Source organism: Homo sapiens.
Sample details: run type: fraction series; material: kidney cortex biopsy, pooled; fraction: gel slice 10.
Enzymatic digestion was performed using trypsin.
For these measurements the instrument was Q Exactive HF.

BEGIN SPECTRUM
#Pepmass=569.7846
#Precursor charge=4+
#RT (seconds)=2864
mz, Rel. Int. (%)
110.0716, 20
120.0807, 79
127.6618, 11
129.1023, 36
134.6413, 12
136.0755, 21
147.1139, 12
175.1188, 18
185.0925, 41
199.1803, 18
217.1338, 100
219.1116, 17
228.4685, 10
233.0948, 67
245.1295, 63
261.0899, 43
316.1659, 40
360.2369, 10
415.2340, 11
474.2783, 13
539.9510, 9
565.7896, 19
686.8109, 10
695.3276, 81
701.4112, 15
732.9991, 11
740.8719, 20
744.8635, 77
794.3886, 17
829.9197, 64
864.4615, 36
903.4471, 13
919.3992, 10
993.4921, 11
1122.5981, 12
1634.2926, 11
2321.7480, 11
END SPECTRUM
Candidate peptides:
* EMIPFAVVGSDHEYQVNGKR (0.99)
Mods: none
Molecular formula: C100H154N28O31S
Theoretical neutral mass: 2275.1056 Da
Error: +1.6 ppm
Bond coverage: 12 of 19
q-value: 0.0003
Protein: Septin-9 (SEPTIN9, Q9UHD8)
Precursor neutral mass: 2275.109 Da
Residues whose order the peaks leave open: E1-M2, I3-P4, G9-D11, H12-E13, Q15-V16, G18-K19
Peak labels:
110.0716: Imm-H
120.0807: Imm-F
136.0755: Imm-Y
175.1188: y1+
219.1116: int(FA)
233.0948: a2+
245.1295: int(MI)
261.0899: b2+
316.1659: int(PFA)
360.2369: y3+
415.2340: int(PFAV)
474.2783: y4+
565.7896: y9++
686.8109: y12-NH3++
695.3276: y12++
701.4112: y6+
744.8635: y13++
794.3886: y14++
829.9197: y15++
864.4615: y7+
903.4471: y16++